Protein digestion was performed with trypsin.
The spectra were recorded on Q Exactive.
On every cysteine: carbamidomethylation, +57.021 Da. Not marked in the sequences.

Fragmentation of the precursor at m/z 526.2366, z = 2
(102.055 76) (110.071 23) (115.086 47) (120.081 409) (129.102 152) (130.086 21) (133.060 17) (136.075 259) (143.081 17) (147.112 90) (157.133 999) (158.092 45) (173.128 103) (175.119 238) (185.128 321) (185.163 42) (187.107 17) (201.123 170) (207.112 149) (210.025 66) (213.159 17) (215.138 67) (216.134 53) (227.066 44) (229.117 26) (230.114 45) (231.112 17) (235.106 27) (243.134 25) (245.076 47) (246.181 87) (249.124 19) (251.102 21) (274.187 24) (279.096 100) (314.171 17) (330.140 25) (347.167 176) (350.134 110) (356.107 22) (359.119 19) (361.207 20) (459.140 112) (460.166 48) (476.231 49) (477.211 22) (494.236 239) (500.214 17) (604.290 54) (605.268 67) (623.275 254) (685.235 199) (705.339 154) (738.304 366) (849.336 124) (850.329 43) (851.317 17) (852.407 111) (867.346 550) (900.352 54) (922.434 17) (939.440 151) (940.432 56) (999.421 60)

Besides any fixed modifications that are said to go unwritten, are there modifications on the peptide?
No, nothing to report.

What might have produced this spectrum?
1. ALEDEFGDR 0.99

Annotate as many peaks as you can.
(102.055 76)[E immonium] (110.071 23)[?] (115.086 47)[?] (120.081 409)[F immonium] (129.102 152)[?] (130.086 21)[?] (133.060 17)[?] (136.075 259)[?] (143.081 17)[?] (147.112 90)[?] (157.133 999)[a2] (158.092 45)[y1-NH3] (173.128 103)[?] (175.119 238)[y1] (185.128 321)[b2] (185.163 42)[?] (187.107 17)[?] (201.123 170)[?] (207.112 149)[?] (210.025 66)[?] (213.159 17)[?] (215.138 67)[int(LE-CO)] (216.134 53)[?] (227.066 44)[int(ED-H2O)] (229.117 26)[?] (230.114 45)[?] (231.112 17)[?] (235.106 27)[?] (243.134 25)[int(LE)] (245.076 47)[int(ED)] (246.181 87)[?] (249.124 19)[?] (251.102 21)[?] (274.187 24)[?] (279.096 100)[?] (314.171 17)[b3] (330.140 25)[y3-NH3] (347.167 176)[y3] (350.134 110)[?] (356.107 22)[?] (359.119 19)[?] (361.207 20)[?] (459.140 112)[?] (460.166 48)[?] (476.231 49)[?] (477.211 22)[y4-NH3] (494.236 239)[y4] (500.214 17)[?] (604.290 54)[?] (605.268 67)[y5-H2O] (623.275 254)[y5] (685.235 199)[?] (705.339 154)[?] (738.304 366)[y6] (849.336 124)[y7-H2O] (850.329 43)[?] (851.317 17)[?] (852.407 111)[?] (867.346 550)[y7] (900.352 54)[?] (922.434 17)[?] (939.440 151)[?] (940.432 56)[?] (999.421 60)[?]

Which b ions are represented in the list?
b2 and b3.

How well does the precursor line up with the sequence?
The expected m/z is 526.2382, making the error -3.0 ppm.

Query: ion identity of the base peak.
m/z 157.133 is a2: the first 2 residues (AL), charge 1+, minus CO.